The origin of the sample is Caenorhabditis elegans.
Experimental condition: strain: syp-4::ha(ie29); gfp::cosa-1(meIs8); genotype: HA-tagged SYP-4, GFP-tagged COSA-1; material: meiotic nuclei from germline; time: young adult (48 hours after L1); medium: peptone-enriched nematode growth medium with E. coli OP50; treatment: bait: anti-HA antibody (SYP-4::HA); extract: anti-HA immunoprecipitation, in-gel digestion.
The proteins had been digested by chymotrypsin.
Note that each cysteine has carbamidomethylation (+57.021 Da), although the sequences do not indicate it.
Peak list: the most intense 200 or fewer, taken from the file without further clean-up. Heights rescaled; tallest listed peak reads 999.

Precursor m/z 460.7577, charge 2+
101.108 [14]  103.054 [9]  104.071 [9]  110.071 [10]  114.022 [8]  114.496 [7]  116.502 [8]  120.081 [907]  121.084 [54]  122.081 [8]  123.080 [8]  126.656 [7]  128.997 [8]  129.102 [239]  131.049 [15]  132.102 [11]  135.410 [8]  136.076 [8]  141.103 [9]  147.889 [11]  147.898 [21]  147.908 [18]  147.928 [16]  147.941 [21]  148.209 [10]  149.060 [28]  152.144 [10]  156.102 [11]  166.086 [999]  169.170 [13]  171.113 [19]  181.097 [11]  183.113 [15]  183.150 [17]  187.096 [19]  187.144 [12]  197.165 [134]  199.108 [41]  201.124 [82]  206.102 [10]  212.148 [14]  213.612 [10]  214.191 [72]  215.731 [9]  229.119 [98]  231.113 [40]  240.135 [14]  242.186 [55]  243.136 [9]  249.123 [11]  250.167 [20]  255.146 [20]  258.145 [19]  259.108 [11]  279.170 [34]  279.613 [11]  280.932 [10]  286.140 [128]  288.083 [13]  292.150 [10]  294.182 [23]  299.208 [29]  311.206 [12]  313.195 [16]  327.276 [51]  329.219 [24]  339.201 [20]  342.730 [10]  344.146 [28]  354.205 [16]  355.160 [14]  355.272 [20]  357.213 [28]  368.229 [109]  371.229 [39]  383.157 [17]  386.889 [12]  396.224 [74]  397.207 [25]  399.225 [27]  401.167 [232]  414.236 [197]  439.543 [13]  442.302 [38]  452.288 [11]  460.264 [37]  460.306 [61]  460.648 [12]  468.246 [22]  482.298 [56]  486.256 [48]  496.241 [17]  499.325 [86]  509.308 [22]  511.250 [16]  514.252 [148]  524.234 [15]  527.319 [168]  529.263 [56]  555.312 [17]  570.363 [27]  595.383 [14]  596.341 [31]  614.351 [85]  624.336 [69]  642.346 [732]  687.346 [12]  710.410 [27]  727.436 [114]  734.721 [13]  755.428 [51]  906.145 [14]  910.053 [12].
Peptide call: KIGDIDIF (prob. 0.99)
Calculated monoisotopic mass: 919.5015 Da | Mass error: -0.7 ppm | Intensity explained: 68% | Residues the ladder does not order: K1-I2
Peaks accounted for:
101.108  a1
120.081  imm(F)
121.084  imm(F) isotope
166.086  y1
171.113  internal-IG
199.108  b4-NH3++
201.124  internal-DI-CO
214.191  a2
229.119  internal-DI
242.186  b2
279.170  y2
286.140  internal-IGD
299.208  b3
344.146  internal-DID
396.224  b4-H2O
397.207  b4-NH3
399.225  internal-IGDI
401.167  internal-GDID
414.236  b4
499.325  a5
509.308  b5-H2O
527.319  b5
614.351  a6
624.336  b6-H2O
642.346  b6
727.436  a7
755.428  b7